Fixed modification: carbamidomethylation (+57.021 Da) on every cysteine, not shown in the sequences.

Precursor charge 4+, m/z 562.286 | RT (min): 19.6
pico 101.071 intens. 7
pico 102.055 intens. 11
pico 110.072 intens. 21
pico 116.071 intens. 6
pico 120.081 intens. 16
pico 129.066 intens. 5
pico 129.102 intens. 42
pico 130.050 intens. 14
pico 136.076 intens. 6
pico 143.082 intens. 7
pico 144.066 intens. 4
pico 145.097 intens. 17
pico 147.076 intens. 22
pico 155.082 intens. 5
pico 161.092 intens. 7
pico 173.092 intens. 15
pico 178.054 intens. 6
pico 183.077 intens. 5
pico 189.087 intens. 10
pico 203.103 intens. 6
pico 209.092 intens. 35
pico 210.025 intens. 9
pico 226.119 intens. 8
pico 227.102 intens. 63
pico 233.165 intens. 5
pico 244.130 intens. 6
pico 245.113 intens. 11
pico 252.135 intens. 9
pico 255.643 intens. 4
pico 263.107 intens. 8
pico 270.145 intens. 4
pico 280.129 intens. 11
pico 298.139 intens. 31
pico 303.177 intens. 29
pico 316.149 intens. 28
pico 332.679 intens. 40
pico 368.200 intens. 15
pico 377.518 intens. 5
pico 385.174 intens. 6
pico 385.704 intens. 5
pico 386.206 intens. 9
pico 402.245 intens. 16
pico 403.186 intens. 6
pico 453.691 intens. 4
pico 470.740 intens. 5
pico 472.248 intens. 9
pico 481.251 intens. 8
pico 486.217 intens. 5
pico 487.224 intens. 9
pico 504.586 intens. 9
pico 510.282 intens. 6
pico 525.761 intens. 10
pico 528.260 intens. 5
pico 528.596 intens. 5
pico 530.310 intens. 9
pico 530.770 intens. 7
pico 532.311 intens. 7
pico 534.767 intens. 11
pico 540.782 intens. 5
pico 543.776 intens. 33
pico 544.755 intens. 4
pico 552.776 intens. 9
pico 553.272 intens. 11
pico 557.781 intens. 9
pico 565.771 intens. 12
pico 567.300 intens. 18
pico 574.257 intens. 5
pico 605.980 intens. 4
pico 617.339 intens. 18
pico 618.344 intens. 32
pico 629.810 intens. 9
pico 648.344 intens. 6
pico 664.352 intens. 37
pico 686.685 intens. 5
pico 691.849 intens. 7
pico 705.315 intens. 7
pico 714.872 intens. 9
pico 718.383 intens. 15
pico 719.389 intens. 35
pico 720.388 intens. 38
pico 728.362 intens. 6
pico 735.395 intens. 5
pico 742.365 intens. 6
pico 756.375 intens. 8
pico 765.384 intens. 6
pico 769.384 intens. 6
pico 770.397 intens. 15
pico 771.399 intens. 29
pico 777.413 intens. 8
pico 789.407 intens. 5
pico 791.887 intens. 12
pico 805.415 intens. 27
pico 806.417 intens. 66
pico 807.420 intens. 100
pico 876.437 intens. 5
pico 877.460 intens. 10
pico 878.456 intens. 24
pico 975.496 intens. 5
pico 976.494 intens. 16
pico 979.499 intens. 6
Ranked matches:
1. STDKGESLGIKHEEAPGHRPT (0.99)
Monoisotopic mass: 2245.1087 Da | Backbone bonds with an ion: 11 of 20 | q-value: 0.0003 | Observed mass: 2245.115 Da | Specificity: one end was not made by the enzyme
Labelled peaks: 102.055 y1-18 | 110.072 imm H | 161.092 a2 | 189.087 b2 | 226.119 internal APG | 255.643 y4^2 | 280.129 internal EAP-18 | 298.139 internal EAP | 332.679 y6^2 | 368.200 y7^2 | 377.518 y10^3 | 504.586 b14^3 | 510.282 y4 | 528.260 b15^3 | 528.596 b15^3 isotope | 557.781 p-18^4 | 565.771 y10^2 | 567.300 y5 | 629.810 y11^2 | 648.344 y18^3 | 664.352 y6 | 686.685 y19^3 | 691.849 b13^2 | 705.315 b7 | 714.872 y13^2 | 735.395 y7 | 756.375 b14^2 | 771.399 y14^2 | 791.887 b15^2 | 806.417 y15-17^2

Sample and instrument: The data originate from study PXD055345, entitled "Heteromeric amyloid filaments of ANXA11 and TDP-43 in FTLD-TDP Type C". Organism: Homo sapiens. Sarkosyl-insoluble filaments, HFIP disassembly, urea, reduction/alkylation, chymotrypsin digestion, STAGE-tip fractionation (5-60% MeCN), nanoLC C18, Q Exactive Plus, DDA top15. Digestion protease: chymotrypsin. The instrument was Q Exactive Plus, and the fragmentation method was HCD.